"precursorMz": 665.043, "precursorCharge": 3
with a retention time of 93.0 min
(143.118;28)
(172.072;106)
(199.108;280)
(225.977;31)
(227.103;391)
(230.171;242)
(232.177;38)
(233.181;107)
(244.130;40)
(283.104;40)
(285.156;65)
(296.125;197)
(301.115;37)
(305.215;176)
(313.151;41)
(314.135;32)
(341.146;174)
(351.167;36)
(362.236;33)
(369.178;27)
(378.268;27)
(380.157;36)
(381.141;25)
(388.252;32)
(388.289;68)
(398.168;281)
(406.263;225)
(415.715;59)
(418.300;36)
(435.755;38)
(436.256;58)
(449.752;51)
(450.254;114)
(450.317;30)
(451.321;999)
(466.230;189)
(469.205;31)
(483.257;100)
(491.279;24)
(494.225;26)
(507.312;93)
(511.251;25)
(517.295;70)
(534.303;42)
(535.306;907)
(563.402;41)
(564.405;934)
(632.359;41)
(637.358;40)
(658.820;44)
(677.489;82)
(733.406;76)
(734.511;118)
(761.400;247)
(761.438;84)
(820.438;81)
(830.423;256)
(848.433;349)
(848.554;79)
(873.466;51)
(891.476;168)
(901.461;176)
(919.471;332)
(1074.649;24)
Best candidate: [TMTpro]-TEPESAPENGILK[TMTpro]
ID confidence: secure, 99%
Also possible: none close
Formula: C75[13C]14H147N17[15N]4O29
Matched intensity: 79%
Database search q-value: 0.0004
Taxon: Rattus norvegicus
Marked peaks: 172.072 (int NG); 199.108 (int EP-CO); 227.103 (int EP); 283.104 (int ENG-H2O); 285.156 (int NGI); 296.125 (int PES-H2O); 301.115 (int ENG); 305.215 (whole tag); 314.135 (int PES); 341.146 (int PEN); 378.268 (a(1)); 398.168 (int PENG); 406.263 (b(1)); 451.321 (y(1)); 507.312 (a(2)); 511.251 (int PENGI); 517.295 (b(2)-H2O); 535.306 (b(2)); 564.405 (y(2)); 632.359 (b(3)); 677.489 (y(3)); 733.406 (a(4)); 734.511 (y(4)); 761.400 (b(4)); 820.438 (a(5)); 830.423 (b(5)-H2O); 848.433 (b(5)); 848.554 (y(5)); 891.476 (a(6)); 901.461 (b(6)-H2O); 919.471 (b(6)); 1074.649 (y(7))

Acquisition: Taxon: Rattus norvegicus. The protein sample was treated with trypsin for digestion. Instrument used: Orbitrap Fusion. Fragmentation used: HCD.